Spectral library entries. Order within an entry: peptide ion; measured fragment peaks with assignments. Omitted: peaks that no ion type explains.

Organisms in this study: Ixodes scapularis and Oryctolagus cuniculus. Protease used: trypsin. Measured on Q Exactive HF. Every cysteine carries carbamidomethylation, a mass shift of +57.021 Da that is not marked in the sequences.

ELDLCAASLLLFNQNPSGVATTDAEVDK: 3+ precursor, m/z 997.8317
(215.141, 83) (a2)
(225.125, 65) (b2-H2O)
(227.177, 55) (int(LL))
(242.115, 63) (int(PSG))
(243.110, 204) (int(NQ))
(262.119, 70) (int(FN))
(262.143, 148) (y2)
(340.155, 179) (b3-H2O)
(341.184, 55) (int(PSGV))
(357.155, 82) (int(NQN))
(358.163, 116) (b3)
(361.210, 145) (y3)
(390.179, 58) (int(FNQ))
(453.237, 156) (b4-H2O)
(471.249, 63) (b4)
(472.245, 56) (y4-H2O)
(490.253, 113) (y4)
(504.222, 78) (int(FNQN))
(561.294, 219) (y5)
(613.270, 60) (b5-H2O)
(631.277, 59) (b5)
(645.322, 159) (y13²⁺)
(676.322, 129) (y6)
(684.308, 72) (b6-H2O)
(702.318, 80) (b6)
(755.349, 68) (b7-H2O)
(773.359, 83) (b7)
(777.363, 147) (y7)
(842.377, 83) (b8-H2O)
(860.390, 86) (b8)
(878.419, 376) (y8)
(931.444, 58) (y9-H2O)
(949.455, 743) (y9)
(955.458, 110) (b9-H2O)
(973.471, 120) (b9)
(1048.519, 92) (y10)
(1068.548, 75) (b10-H2O)
(1086.558, 128) (b10)
(1105.548, 289) (y11)
(1192.582, 192) (y12)
(1271.617, 126) (y13-H2O)
(1289.629, 999) (y13)
(1386.645, 53) (y14-NH3)
(1403.681, 210) (y14)
Estimated confidence: 99%

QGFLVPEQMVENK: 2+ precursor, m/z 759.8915
(120.082, 770) (imm(F))
(129.103, 495) (y1-H2O)
(130.087, 84) (y1-NH3)
(147.114, 122) (y1)
(158.094, 80) (a2)
(168.078, 139) (b2-H2O)
(169.062, 99) (b2-NH3)
(186.089, 231) (b2)
(261.158, 179) (y2)
(305.162, 68) (a3)
(315.146, 138) (b3-H2O)
(316.129, 232) (b3-NH3)
(318.182, 195) (int(GFL))
(333.158, 681) (b3)
(355.163, 194) (int(PEQ))
(372.190, 72) (y3-H2O)
(417.252, 79) (int(GFLV))
(418.248, 60) (a4)
(428.231, 241) (b4-H2O)
(429.216, 229) (b4-NH3)
(446.242, 140) (b4)
(486.203, 114) (int(PEQM))
(489.272, 60) (y4)
(527.301, 153) (b5-H2O)
(545.310, 37) (b5)
(585.271, 112) (int(PEQMV))
(714.318, 107) (int(PEQMVE))
(731.338, 70) (y6-NH3)
(750.883, 80) (precursor-H2O²⁺)
(957.446, 90) (y8-NH3)
(974.470, 999) (y8)
(1073.535, 138) (y9)
(1186.603, 67) (y10)
Estimated confidence: 99%

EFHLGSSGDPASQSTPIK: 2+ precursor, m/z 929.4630
(129.103, 126) (y1-H2O)
(130.087, 39) (y1-NH3)
(147.114, 150) (y1)
(284.126, 310) (int(DPA))
(341.146, 200) (int(GDPA))
(357.252, 433) (y3)
(396.169, 670) (b3-H2O)
(414.180, 999) (b3)
(458.297, 73) (y4)
(499.268, 94) (a4)
(509.257, 147) (b4-H2O)
(527.267, 283) (b4)
(545.329, 100) (y5)
(566.281, 48) (b5-H2O)
(653.297, 116) (b6-H2O)
(671.309, 102) (b6)
(740.340, 38) (b7-H2O)
(760.417, 113) (y7)
(791.399, 291) (y16²⁺)
(920.455, 311) (precursor-H2O²⁺)
(1043.536, 76) (y10)
(1080.469, 39) (b11-H2O)
(1098.490, 41) (b11)
(1100.555, 126) (y11)
(1187.593, 191) (y12)
(1274.634, 195) (y13)
(1295.576, 46) (b13-H2O)
(1314.617, 42) (y14-NH3)
(1331.655, 811) (y14)
(1444.745, 267) (y15)
Estimated confidence: 99%